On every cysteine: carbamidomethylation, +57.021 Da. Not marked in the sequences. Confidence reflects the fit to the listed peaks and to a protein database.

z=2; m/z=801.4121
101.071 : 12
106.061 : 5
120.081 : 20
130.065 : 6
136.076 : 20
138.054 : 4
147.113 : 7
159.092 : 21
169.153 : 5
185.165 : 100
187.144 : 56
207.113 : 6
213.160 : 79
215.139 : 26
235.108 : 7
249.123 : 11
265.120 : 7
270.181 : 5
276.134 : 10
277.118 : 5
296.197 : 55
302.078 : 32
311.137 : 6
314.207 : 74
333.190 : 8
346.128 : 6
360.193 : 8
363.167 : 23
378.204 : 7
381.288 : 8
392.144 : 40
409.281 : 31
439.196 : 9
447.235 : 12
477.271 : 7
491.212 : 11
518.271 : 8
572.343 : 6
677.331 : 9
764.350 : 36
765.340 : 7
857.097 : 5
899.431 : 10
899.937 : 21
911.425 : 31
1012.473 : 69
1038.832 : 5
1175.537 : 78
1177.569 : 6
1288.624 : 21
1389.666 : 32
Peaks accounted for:
imm(F) 120.081
imm(Y) 136.076
y1+ 147.113
imm(W) 159.092
a2+ 185.165
int. LT-CO 187.144
int. FS-CO 207.113
b2+ 213.160
int. LT 215.139
int. FS 235.108
int. TF 249.123
int. YT 265.120
b3-H2O+ 296.197
b3+ 314.207
y2+ 333.190
int. TLY-H2O 360.193
int. TLY 378.204
b4-H2O+ 409.281
y3+ 447.235
b5-H2O+ 572.343
y5+ 677.331
y6+ 764.350
y7+ 911.425
y8+ 1012.473
y9+ 1175.537
y10+ 1288.624
y11+ 1389.666
Best match: VLTLYTFSTENWK
Match probability: 0.99
Close rivals: -
Modifications: none
Calculated mass: 1600.8137 Da
Error: -2.5 ppm
Intensity explained: 76%
Neutral mass: 1600.810 Da
Residues whose order the peaks leave open: V1-L2, T9-E10

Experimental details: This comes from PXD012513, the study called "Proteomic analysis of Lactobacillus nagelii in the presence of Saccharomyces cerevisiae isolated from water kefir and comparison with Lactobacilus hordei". Sample conditions: organism: Liquorilactobacillus hordei; strain: TMW 1.1822; material: whole culture cells; treatment: none (single culture); time: 10 hour; medium: water kefir medium. Enzyme used for proteolysis: trypsin. Mass spectrometer: Q Exactive HF. Fragmentation method: HCD.